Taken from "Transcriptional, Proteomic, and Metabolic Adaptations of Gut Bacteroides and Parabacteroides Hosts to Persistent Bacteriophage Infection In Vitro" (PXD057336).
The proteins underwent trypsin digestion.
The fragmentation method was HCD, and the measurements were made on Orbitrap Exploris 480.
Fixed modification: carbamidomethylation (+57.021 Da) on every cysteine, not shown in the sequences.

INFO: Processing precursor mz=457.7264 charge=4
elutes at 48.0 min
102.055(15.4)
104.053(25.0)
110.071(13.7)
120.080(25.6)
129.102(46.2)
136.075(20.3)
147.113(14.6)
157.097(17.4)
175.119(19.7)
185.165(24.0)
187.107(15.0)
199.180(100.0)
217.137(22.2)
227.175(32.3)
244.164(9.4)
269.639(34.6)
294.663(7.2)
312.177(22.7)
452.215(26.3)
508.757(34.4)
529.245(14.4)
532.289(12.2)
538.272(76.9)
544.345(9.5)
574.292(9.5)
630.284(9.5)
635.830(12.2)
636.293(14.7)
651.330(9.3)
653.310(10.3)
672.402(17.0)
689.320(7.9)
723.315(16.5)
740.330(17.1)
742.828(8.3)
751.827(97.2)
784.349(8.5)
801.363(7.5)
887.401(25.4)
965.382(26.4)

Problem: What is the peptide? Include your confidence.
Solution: IIVGGEDEKFSDPEHR
Match confidence: 99%
Other contenders: none found

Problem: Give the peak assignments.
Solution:
199.180: a2
751.827: y13++
538.272: y4
129.102: int(VG-CO)
269.639: y4++
227.175: b2
120.080: F immonium
887.401: y7
312.177: y2
175.119: y1
157.097: int(VG)
740.330: y6
723.315: y12++
102.055: E immonium
110.071: H immonium
630.284: y10++
742.828: y13-H2O++
801.363: y14++

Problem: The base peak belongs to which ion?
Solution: At m/z 199.180: a2, corresponding to the first 2 residues (II), charge 1+, minus CO.

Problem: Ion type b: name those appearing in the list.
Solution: b2.

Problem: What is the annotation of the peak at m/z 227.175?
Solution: The peak at m/z 227.175 is the ion b2, which here means the first 2 residues (II), charge 1+.